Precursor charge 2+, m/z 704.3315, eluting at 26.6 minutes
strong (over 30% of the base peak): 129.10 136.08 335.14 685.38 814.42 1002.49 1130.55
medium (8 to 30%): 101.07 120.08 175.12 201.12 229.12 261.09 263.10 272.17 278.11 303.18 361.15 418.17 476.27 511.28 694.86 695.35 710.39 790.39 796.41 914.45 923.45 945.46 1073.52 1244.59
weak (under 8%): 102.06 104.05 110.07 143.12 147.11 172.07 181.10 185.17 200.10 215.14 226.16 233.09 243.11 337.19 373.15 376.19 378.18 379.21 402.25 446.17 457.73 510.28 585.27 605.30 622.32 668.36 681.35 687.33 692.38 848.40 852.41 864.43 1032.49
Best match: YNGAGMEPWVQR 99%
PTMs: none; Formula: C62H90N18O18S; Precursor mass error: +5.9 ppm; Intensity explained: 59%; Protein: Zinc transport system substrate-binding protein (SAMN02745219_02043, A0A1M6HM04); Precursor neutral mass: 1406.648 Da
Fragment annotation:
685.38 → y5
1002.49 → y8
136.08 → immonium Y
1130.55 → y10
814.42 → y6
335.14 → b3
175.12 → y1
278.11 → b2
945.46 → y7
303.18 → y2
1073.52 → y9
101.07 → immonium Q
796.41 → y6-H2O
1244.59 → y11
261.09 → b2-NH3
243.11 → internal NGA
402.25 → y3
104.05 → immonium M
102.06 → immonium E
172.07 → internal NG
446.17 → b5-NH3
668.36 → y5-NH3

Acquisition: The sample was sourced from Desulfofundulus sp. TPOSR. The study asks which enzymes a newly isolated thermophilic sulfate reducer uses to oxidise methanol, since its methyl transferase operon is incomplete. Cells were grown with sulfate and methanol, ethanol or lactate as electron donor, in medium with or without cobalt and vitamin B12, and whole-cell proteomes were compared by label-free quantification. Recorded for this sample: strain: TPOSR (DSM 110707); genome: GCF_011393055.1; material: cells; treatment: lactate (20 mM) as electron donor; time: mid-exponential phase. The sample was digested using trypsin. Fragmentation was carried out by HCD, with Orbitrap Exploris 480 as the instrument.